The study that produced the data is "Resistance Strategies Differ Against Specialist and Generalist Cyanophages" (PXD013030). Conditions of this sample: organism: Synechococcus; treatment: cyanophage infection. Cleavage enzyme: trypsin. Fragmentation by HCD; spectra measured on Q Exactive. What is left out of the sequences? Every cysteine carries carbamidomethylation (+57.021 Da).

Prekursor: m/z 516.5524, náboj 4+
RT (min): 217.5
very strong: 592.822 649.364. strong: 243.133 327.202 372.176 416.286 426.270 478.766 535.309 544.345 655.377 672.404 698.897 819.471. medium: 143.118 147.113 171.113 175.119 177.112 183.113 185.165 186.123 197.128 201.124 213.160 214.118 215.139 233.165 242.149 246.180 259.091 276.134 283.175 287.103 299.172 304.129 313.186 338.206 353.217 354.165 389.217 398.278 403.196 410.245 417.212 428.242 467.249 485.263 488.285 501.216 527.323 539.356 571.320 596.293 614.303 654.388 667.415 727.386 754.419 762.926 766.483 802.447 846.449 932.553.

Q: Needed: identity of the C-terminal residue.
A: Arginine, written R.

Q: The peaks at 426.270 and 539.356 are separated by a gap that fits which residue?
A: The step is 113.086; leucine or isoleucine (L/I) has residue mass 113.084 and matches it.

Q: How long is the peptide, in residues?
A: A total of 18 residues.

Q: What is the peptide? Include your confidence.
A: LVNVLQVLDLTQRPAVER [99%]

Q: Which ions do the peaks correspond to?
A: 143.12 -> int(AV-CO); 171.11 -> int(AV); 175.12 -> y1+; 185.17 -> a2+; 186.12 -> int(VN-CO); 197.13 -> int(LT-H2O); 213.16 -> b2+; 214.12 -> int(VN); 215.14 -> int(LT); 242.15 -> int(LQ); 313.19 -> int(VNV); 327.20 -> b3+; 398.28 -> a4+; 426.27 -> b4+; 428.24 -> y7++; 478.77 -> y8++; 488.29 -> y17++++; 535.31 -> y9++; 539.36 -> b5+; 571.32 -> y5+; 592.82 -> y10++; 649.36 -> y11++; 667.42 -> b6+; 698.90 -> y12++; 754.42 -> y13-NH3++; 762.93 -> y13++; 766.48 -> b7+; 819.47 -> y14++